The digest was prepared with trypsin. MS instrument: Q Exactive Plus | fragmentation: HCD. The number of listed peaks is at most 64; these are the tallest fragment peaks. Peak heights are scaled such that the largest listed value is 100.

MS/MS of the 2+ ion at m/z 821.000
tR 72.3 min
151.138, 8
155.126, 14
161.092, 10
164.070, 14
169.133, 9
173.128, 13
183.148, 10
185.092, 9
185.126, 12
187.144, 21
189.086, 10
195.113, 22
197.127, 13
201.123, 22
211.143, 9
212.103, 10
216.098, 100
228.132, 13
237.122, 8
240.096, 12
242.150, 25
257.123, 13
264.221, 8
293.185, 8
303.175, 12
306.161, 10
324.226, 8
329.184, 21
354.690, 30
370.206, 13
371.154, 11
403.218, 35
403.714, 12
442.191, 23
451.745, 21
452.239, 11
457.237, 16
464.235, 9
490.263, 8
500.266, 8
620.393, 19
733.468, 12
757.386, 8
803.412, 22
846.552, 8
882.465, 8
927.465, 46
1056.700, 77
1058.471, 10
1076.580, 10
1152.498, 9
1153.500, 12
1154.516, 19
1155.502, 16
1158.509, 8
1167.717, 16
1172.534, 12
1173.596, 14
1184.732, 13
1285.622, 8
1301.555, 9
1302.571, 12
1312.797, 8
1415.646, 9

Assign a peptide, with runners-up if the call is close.
- SQLQQPLLINLEIK(+4.03): 99%

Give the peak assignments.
[(216.098, "b2"), (1056.700, "y9"), (329.184, "b3"), (620.393, "y5"), (1167.717, "y10-NH3"), (457.237, "b4"), (1184.732, "y10"), (370.206, "QLQ internal"), (733.468, "y6"), (151.138, "y1"), (324.226, "PLL internal"), (846.552, "y7"), (264.221, "y2"), (1312.797, "y11")]

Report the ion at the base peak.
m/z 216.098, ion b2, the first 2 residues (SQ), charge 1+.

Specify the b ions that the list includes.
b2, b3 and b4.

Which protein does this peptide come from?
Nesprin-2 (SYNE2, Q8WXH0), residues 3170 to 3183.

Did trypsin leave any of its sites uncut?
The peptide contains none.